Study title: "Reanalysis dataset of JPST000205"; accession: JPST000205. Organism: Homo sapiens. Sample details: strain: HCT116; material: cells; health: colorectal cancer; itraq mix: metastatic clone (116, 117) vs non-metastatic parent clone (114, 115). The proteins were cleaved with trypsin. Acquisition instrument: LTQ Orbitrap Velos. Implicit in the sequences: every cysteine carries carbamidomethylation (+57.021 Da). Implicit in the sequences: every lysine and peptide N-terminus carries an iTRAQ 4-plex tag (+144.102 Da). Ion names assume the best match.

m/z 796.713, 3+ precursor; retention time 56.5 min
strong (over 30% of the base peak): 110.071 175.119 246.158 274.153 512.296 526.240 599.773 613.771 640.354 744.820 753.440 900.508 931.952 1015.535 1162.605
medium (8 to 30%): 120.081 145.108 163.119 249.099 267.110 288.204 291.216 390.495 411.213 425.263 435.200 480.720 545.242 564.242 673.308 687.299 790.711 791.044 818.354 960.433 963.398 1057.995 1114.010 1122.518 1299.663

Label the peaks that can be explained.
m/z 175.119: y1
m/z 288.204: y2
m/z 425.263: y3
m/z 512.296: y4
m/z 640.354: y5
m/z 753.440: y6
m/z 900.508: y7
m/z 1015.535: y8
m/z 1162.605: y9
m/z 1299.663: y10
m/z 931.952: y14++
m/z 1057.995: y16++
m/z 274.153: b1
m/z 411.213: b2
m/z 526.240: b3
m/z 960.433: b6
m/z 480.720: b6++
m/z 545.242: b7++
m/z 613.771: b8++
m/z 687.299: b9++
m/z 744.820: b10++
m/z 818.354: b11++
m/z 246.158: a1
m/z 790.711: prec-H2O+++
m/z 791.044: prec-NH3+++
m/z 249.099: internal EH-H2O
m/z 267.110: internal EH
m/z 435.200: internal DYR
m/z 564.242: internal YRDE
m/z 110.071: imm H
m/z 120.081: imm F
m/z 145.108: intact tag

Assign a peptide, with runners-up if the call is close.
1. EHDYRDEHFDFIQSHIR, probability 0.99

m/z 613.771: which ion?
The peak at m/z 613.771 belongs to b8++, i.e. the first 8 residues (EHDYRDEH), charge 2+.